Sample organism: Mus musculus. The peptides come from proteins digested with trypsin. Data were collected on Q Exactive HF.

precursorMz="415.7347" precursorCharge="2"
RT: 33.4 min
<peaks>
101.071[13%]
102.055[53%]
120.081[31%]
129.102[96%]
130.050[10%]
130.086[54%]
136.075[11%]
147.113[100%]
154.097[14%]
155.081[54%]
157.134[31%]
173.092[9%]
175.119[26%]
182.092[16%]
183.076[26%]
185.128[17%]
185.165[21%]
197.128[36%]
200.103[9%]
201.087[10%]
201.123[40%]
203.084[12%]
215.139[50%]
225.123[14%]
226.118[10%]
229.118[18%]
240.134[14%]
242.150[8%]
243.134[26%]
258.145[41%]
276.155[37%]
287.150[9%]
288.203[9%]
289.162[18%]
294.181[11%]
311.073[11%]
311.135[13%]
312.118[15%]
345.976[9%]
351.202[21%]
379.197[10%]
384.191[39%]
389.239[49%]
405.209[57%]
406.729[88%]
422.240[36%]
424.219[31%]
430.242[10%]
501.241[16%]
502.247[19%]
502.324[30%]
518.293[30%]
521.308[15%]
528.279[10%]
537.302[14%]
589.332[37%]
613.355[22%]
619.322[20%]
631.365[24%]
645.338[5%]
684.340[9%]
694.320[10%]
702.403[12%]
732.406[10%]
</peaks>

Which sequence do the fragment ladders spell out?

Precursor neutral mass is 829.455 Da (m/z 415.7347, charge state 2+).

y series (read from the C-terminus; start 19.018, water plus a proton):
y1 147.113: +128.095 = K
y2 276.155: +129.042 = E
y3 389.239: +113.084 = L/I
y4 502.324: +113.085 = L/I
y5 631.365: +129.041 = E
y6 702.403: +71.038 = A
From the final y ion to the full peptide (MH+): 128.06 = Q

The matching sequence is QAELLEK, which has a calculated mass of 829.455 Da. Caveat: nothing in these steps tells L from I.

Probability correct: 99%
Fragment assignments:
147.113 y1
129.102 y1-H2O
406.729 parent-H2O++
130.086 y1-NH3
102.055 immonium E
389.239 y3
258.145 y2-H2O
276.155 y2
424.219 b4-H2O
502.324 y4
183.076 b2-NH3
631.365 y5
613.355 y5-H2O
182.092 b2-H2O
312.118 b3-NH3
537.302 b5-H2O
311.135 b3-H2O
101.071 a1
702.403 y6
200.103 b2